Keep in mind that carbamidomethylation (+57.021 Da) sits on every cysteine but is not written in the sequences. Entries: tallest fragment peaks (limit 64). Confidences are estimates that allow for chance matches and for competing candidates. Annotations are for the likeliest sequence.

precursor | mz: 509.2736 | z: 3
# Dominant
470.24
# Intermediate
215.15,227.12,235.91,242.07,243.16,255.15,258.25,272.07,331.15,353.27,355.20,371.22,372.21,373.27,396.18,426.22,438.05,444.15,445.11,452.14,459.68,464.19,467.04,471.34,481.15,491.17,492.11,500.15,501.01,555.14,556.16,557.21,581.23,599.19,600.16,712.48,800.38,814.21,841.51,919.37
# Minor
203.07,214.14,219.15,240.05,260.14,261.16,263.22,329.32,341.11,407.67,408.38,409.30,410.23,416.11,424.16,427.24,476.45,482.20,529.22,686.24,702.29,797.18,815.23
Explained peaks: y2 = 272.07 | y3 = 373.27 | y4 = 470.24 | y4 2+ = 235.91 | y5 = 599.19 | y6 = 712.48 | y7 = 841.51 | b2 = 203.07 | b3 = 331.15 | b4 = 444.15 | b5 = 557.21 | b7 = 814.21 | y2-NH3 = 255.15 | y4-H2O = 452.14 | y5-H2O = 581.23 | b4-H2O = 426.22 | b4-H2O isotope = 427.24 | b4 isotope = 445.11 | y4 isotope = 471.34 | y5 isotope = 600.16 | b7 isotope = 815.23
Suggested sequence: AMQLLQELEPTPR
Chance of being right: 99%
Other candidates: none
Modified residues: none | Molecular formula: C66H112N18O21S | Theoretical neutral mass: 1524.7970 Da | Error: +1.3 ppm | Intensity explained: 56% | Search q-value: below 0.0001 | Protein: Anthranilate synthase component 1 (trpE, P03963) | Location: 416-428 | Neutral mass: 1524.799 Da

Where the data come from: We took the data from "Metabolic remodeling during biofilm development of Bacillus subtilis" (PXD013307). The sample was sourced from Bacillus subtilis subsp. subtilis NCIB 3610 = ATCC 6051 = DSM 10. Experimental condition: strain: NCIB 3610; material: pellicle biofilm cells; time: 28 h. The digesting enzyme was trypsin. Fragmentation was done with HCD. Fragment masses are of low resolution, good to about 0.5 m/z.